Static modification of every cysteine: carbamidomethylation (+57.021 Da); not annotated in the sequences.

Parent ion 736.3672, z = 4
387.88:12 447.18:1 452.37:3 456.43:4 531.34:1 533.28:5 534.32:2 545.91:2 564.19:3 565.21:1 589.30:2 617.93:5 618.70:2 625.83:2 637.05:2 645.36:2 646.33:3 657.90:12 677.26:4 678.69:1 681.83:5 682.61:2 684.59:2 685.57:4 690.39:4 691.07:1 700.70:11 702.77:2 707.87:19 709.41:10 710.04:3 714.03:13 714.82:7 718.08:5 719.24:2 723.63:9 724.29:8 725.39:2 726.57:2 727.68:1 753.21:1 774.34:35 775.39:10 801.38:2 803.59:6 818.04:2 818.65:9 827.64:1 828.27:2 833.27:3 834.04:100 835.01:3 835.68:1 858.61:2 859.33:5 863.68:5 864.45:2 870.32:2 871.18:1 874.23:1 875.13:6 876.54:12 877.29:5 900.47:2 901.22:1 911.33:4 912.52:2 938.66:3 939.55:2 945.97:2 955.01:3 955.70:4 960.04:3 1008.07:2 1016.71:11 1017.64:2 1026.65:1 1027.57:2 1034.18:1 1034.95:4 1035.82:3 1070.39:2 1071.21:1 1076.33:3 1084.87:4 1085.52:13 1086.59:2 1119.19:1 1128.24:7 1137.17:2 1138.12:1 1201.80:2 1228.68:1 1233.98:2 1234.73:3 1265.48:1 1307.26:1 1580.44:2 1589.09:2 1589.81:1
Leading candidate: DSIKPFDACCLCLKPLIHPLCCPK
Estimated confidence: 99%
Competing matches: none found
Elemental formula: C128H208N34O35S5
Calculated mass: 2941.4145 Da
Share of listed intensity explained: 55%
Backbone bonds with an ion: 15 of 23
Precursor neutral mass: 2941.440 Da
Residues whose order the peaks leave open: D1-I3, P5-F6, C12-L13, P15-L16, C21-K24
Peaks accounted for:
834.04,y20^3
774.34,y6
714.03,y17^3
1085.52,b18^2
876.54,y21^3
387.88,y6^2
1016.71,b17^2
775.39,y6 M+1
818.65,y13^2
1128.24,y18^2
875.13,y14^2
803.59,b7
617.93,y10^2
681.83,y11^2
1034.95,y16^2
677.26,y5
911.33,y7
456.43,y7^2
960.04,b16^2
564.19,y4
1234.73,y10
955.01,y15^2
912.52,y7 M+1
565.21,y4 M+1

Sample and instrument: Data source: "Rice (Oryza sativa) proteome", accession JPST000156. Sample from Oryza sativa. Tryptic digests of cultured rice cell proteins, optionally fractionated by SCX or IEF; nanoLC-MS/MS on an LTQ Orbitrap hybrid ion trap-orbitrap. Recorded for this sample: material: undifferentiated cultured cells; extract: tryptic digest; fraction: IEF fraction 5. Digestion enzyme: trypsin. Acquisition instrument: LTQ Orbitrap. MS2 resolution: low (0.5 m/z tolerance).